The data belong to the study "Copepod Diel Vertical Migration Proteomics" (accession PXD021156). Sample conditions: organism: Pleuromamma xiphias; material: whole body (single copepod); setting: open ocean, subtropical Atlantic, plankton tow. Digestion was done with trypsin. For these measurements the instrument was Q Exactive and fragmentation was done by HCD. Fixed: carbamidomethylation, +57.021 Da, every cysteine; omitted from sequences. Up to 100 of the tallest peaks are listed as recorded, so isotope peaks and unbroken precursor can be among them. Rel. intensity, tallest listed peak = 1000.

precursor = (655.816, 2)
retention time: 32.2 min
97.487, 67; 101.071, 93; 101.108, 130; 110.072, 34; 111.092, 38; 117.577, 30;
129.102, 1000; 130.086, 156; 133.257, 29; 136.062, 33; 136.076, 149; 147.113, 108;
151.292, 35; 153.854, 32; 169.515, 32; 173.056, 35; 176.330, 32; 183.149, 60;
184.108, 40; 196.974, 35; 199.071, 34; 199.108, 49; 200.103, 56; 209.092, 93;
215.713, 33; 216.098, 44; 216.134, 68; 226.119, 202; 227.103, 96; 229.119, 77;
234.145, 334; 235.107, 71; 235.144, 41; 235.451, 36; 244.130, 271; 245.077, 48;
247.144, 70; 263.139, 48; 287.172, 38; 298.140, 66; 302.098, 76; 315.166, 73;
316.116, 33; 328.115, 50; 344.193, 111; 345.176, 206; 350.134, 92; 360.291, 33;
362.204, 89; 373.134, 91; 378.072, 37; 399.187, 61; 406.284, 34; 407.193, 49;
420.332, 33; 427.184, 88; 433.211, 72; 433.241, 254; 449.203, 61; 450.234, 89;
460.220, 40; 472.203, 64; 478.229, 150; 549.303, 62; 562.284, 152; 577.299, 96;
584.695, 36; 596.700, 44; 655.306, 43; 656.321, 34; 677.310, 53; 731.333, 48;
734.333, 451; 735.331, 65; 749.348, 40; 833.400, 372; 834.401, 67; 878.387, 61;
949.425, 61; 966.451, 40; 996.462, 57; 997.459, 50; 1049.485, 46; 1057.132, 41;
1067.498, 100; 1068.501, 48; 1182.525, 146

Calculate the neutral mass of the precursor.
From (m/z − 1.00728) × 2 we get 1309.617 Da.

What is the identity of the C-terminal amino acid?
Lysine [K].

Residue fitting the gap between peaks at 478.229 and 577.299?
For a gap of 99.070, the match is valine (V), with residue mass 99.068.

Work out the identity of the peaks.
y1 +K 147.113
y2 +S 234.145
y3 +Q 362.204
y4 +A 433.241
y5 +E 562.284
y6 +D 677.310
y7 +G 734.333
y8 +V 833.400
y9 +Y 996.462
y10 +A 1067.498
y11 +D 1182.525
b2 +KD 244.130
b3 +A 315.166
b4 +Y 478.229
b5 +V 577.299
b7 +GD 749.348
b8 +E 878.387
b9 +A 949.425
y1-H2O 129.102
y1-NH3 130.086
y3-H2O 344.193
y3-NH3 345.176
y10-H2O 1049.485
b2-H2O 226.119
b2-NH3 227.103
b3-NH3 298.140
b4-H2O 460.220
b7-H2O 731.333
a1 101.108
a2 216.134
a3 287.172
a4 450.234
a5 549.303
internal GD 173.056
internal AQ 200.103
internal QS 216.098
internal AY 235.107
internal YV-CO 235.144
internal DE 245.077
internal YV 263.139
internal GDE 302.098
internal DEA 316.116
internal DAY 350.134
internal GDEA 373.134
internal DAYV 449.203
imm Q 101.071
imm Y 136.076
y7 13C 735.331
y8 13C 834.401
y9 13C 997.459
y10 13C 1068.501

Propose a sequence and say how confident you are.
KDAYVGDEAQSK, 99%

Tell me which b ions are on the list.
b2, b3, b4, b5, b7, b8 and b9.

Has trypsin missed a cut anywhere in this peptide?
1 skipped, after K1.

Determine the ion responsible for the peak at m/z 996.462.
Assignment for m/z 996.462: y9, i.e. the last 9 residues (YVGDEAQSK), charge 1+.